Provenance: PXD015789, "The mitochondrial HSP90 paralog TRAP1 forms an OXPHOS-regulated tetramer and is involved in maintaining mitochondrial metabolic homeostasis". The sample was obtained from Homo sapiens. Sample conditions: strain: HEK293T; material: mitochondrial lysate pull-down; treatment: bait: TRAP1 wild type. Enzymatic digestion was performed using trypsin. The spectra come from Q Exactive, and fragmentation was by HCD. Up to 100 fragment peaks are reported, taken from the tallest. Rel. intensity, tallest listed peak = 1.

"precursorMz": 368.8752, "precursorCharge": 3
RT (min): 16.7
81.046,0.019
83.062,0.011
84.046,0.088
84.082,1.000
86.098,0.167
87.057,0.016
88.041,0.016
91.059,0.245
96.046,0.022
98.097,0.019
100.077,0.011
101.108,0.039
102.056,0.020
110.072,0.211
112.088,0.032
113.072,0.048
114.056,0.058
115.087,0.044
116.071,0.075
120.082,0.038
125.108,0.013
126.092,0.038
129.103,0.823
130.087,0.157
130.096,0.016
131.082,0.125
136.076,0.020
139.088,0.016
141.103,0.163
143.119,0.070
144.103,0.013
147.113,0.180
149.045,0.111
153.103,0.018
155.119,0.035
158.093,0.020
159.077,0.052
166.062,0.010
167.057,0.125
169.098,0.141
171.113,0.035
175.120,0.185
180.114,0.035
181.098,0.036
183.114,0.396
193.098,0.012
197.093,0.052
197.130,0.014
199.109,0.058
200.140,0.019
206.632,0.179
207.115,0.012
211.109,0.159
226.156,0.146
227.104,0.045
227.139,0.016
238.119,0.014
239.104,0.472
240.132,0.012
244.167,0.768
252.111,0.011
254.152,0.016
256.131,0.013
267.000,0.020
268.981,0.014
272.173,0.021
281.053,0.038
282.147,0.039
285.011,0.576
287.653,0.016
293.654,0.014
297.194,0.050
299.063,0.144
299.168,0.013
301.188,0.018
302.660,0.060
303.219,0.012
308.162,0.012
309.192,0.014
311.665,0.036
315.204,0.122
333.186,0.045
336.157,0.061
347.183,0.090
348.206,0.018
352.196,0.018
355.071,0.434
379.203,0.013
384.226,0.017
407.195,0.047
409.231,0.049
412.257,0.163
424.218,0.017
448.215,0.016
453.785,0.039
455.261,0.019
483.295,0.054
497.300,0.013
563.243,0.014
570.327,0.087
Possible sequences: {"(+26.02)-PDPAKSAPAPK": "good, 90%"}
Calculated monoisotopic mass: 1103.5975 Da
Precursor mass error: +5.7 ppm
Matched intensity: 51%
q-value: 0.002
Residues whose order the peaks leave open: P1-D2
Assignments: 84.08 is immonium K-NH3; 88.04 is immonium D; 101.11 is immonium K; 129.10 is y1-H2O; 130.09 is y1-NH3; 147.11 is y1; 206.63 is y4²⁺; 211.11 is a2; 226.16 is y2-H2O; 227.14 is y2-NH3; 238.12 is SAP-H2O internal; 239.10 is b2; 244.17 is y2; 256.13 is SAP internal; 297.19 is y3-H2O; 302.66 is b6-H2O²⁺; 308.16 is a3; 311.67 is b6²⁺; 315.20 is y3; 336.16 is b3; 347.18 is b7²⁺; 384.23 is PAKS internal; 407.20 is b4; 412.26 is y4; 455.26 is PAKSA internal; 483.30 is y5; 570.33 is y6